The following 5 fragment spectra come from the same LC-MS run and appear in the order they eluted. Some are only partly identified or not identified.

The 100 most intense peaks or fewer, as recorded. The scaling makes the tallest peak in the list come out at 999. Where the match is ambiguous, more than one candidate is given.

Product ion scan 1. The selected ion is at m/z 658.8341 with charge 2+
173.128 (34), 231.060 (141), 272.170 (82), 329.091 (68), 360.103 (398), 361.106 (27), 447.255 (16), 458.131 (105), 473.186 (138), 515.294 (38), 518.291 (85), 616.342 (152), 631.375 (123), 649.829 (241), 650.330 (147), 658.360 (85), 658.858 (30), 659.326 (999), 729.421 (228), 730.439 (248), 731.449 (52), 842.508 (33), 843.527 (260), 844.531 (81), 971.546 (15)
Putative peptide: QGC[+57.0215]EILTSGVPR (high, 99%)
Calculated mass: 1315.6554 Da | Explained intensity: 29% | Taxon: Pseudomonas putida | Order not shown by the fragments: Q1-C3, S8-V10, P11-R12
Fragment assignments:
649.83 → precursor-H2O^2
729.42 → y7
616.34 → y6
650.33 → precursor-H2O^2 M+1
458.13 → b4-NH3
272.17 → y2
329.09 → b3-NH3
515.29 → y5
842.51 → y8
971.55 → y9
Likely co-fragmented peptide: DDEIIVIAGKDK, 2+, precursor 658.36. Ions: b2 231.06, b3 360.10, y4 447.26, b4 473.19, y5 518.29, y6 631.38, y7 730.44, y8 843.53

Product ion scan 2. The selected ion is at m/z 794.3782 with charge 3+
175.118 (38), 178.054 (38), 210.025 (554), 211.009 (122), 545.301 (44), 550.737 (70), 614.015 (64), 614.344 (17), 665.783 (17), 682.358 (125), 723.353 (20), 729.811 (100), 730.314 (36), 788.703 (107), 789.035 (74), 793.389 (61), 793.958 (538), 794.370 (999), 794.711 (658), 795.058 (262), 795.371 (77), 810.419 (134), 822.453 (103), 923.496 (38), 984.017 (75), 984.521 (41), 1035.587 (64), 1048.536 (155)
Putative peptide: SNRLHDFDDTEQIQHQLER (fairly high, 90%)
Calculated mass: 2380.1156 Da | Explained intensity: 53% | Taxon: Pseudomonas putida | Order not shown by the fragments: S1-D6, F7-D9, T10-E11, Q16-E18
Fragment assignments:
794.37 → precursor^3
794.71 → precursor^3 M+1
810.42 → y6
682.36 → y5
788.70 → precursor-NH3^3
729.81 → b12^2
789.04 → precursor-NH3^3 M+1
550.74 → b9^2
545.30 → y4
175.12 → y1
923.50 → y7
730.31 → b12^2 M+1
723.35 → b6
665.78 → b11^2

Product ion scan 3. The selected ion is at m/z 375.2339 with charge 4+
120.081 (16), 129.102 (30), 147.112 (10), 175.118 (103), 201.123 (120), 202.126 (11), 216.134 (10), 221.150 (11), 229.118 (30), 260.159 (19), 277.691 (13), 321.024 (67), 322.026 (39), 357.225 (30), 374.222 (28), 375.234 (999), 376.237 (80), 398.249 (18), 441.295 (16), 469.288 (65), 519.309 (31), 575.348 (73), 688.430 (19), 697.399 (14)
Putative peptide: LRQALDLLGGVSKK (low, 50%); alternatively LRQAIDLLGGVSKK (low, 50%)
Fragment assignments under the best match:
375.23 → precursor^4
575.35 → y6
469.29 → b4
519.31 → b10^2
129.10 → y1-H2O
688.43 → y7
398.25 → b3
441.30 → a4
697.40 → b6
147.11 → y1

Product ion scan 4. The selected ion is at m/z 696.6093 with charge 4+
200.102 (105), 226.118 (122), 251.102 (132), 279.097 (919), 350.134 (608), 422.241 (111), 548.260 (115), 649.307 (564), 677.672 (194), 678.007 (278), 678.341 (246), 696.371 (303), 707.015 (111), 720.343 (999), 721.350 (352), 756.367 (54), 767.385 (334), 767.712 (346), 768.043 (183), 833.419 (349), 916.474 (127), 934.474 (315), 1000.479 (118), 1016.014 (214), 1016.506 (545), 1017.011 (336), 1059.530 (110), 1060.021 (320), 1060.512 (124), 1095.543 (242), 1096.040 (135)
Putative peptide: YHEKEAEIIAQAGAPGALTIATNMAGR (fairly high, 90%)
Calculated mass: 2782.4072 Da | Explained intensity: 40% | Taxon: Pseudomonas putida | Order not shown by the fragments: Y1-I8, I9-A14, P15-L18, N23-R27
Fragment assignments:
720.34 → y7
649.31 → y6
721.35 → y7 M+1
833.42 → y8
934.47 → y9
1095.54 → b9-H2O
916.47 → y9-H2O
226.12 → internal-GAP
1000.48 → b8
548.26 → y5
1059.53 → b21-NH3^2
200.10 → internal-AQ
756.37 → b14^2

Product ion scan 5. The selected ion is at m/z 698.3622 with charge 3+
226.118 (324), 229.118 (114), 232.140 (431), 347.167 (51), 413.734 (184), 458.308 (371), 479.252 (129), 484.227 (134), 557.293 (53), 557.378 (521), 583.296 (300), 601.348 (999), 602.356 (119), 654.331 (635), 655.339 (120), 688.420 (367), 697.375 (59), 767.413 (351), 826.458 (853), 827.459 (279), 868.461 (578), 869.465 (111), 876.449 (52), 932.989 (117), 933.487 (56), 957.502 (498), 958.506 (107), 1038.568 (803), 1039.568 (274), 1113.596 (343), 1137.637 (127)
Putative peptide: LDLVSRDEFDSQMVVLAR (fairly high, 90%)
Calculated mass: 2092.0623 Da | Explained intensity: 20% | Taxon: Pseudomonas putida | Order not shown by the fragments: L1-D2, V4-E8, F9-Q12, V15-R18
Fragment assignments:
557.38 → y5
458.31 → y4
688.42 → y6
583.30 → y10^2
932.99 → y16^2
229.12 → b2
933.49 → y16^2 M+1
876.45 → y15^2

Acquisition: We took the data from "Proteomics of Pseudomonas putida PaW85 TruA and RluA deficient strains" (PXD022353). The biological source of the sample is Pseudomonas putida KT2440. Experimental condition: strain: PaW85 (KT2440 isogenic); material: whole cells; genotype: wild type; medium: M9 glucose + casamino acids; time: mid-log phase. Digestion was done with trypsin. Recorded on LTQ Orbitrap XL.